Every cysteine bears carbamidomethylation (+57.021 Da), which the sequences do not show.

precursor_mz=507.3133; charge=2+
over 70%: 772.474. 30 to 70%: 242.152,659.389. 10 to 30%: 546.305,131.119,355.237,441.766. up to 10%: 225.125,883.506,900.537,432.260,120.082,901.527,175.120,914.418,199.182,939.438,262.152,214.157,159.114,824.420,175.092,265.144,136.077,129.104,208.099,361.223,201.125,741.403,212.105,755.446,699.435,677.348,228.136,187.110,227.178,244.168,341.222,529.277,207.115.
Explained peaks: 159.114 (internal-VS-CO); 175.120 (y1+); 187.110 (internal-VS); 199.182 (internal-LL-CO); 214.157 (a2+); 225.125 (b2-NH3+); 227.178 (internal-LL); 228.136 (internal-LN); 242.152 (b2+); 262.152 (y2+); 265.144 (y5-NH3++); 341.222 (internal-LLN); 355.237 (b3+); 361.223 (y3+); 432.260 (y4+); 441.766 (y8-H2O++); 529.277 (y5-NH3+); 546.305 (y5+); 659.389 (y6+); 755.446 (y7-NH3+); 772.474 (y7+); 883.506 (y8-NH3+); 900.537 (y8+)
Leading candidate: IQLLNAVSR
ID confidence: 99%
Modified residues: none | Molecular formula: C44H80N14O13 | Monoisotopic mass: 1012.6029 Da | Precursor error: +9.0 ppm | Explained intensity: 81% | Bond coverage: 8 of 8 | Protein: Monoglyceride lipase (MGLL, Q99685) | Measured neutral mass: 1012.612 Da | Stretches of unproven order: none

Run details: The sample analysed here came from Homo sapiens. Fragmentation technique: HCD.